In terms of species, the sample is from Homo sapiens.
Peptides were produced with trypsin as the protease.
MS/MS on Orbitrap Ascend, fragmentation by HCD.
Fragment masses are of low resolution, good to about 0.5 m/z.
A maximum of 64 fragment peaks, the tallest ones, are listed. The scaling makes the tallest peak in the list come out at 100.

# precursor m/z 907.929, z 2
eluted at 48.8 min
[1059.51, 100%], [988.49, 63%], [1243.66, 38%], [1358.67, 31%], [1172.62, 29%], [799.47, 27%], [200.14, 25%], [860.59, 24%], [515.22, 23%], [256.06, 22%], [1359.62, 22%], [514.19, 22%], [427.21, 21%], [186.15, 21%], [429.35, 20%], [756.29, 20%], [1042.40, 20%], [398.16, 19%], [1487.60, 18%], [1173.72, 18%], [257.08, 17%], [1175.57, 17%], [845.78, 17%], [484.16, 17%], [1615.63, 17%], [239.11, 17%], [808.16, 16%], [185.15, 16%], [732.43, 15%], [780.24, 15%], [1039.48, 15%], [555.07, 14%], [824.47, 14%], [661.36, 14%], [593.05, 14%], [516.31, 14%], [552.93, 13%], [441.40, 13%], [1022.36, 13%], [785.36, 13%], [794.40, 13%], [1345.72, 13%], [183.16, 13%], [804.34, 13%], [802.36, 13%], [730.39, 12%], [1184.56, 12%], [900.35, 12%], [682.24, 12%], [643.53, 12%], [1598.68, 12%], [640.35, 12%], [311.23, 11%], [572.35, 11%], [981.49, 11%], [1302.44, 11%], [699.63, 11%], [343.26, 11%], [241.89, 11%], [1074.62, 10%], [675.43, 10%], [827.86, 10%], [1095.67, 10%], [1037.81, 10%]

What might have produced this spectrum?
1. AQQEDALAQQAFEEAR[Label:13C(6)15N(4)]: 0.99

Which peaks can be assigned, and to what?
183.16 b(2)-NH3+ | 185.15 y(1)+ | 200.14 b(2)+ | 239.11 y(2)-NH3+ | 256.06 y(2)+ | 311.23 b(3)-NH3+ | 514.19 y(4)+ | 572.35 b(5)+ | 661.36 y(5)+ | 732.43 y(6)+ | 756.29 b(7)+ | 988.49 y(8)+ | 1059.51 y(9)+ | 1172.62 y(10)+ | 1173.72 y(10)+ isotope | 1243.66 y(11)+ | 1358.67 y(12)+ | 1359.62 y(12)+ isotope | 1487.60 y(13)+ | 1615.63 y(14)+

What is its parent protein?
Core-binding factor subunit beta (CBFB, Q13951), residues 132 to 147.

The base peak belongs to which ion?
Identity of m/z 1059.51: y(9)+ - the last 9 residues (AQQAFEEAR), charge 1+.

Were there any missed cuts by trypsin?
None.

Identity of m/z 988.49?
Identity of m/z 988.49: y(8)+ - the last 8 residues (QQAFEEAR), charge 1+.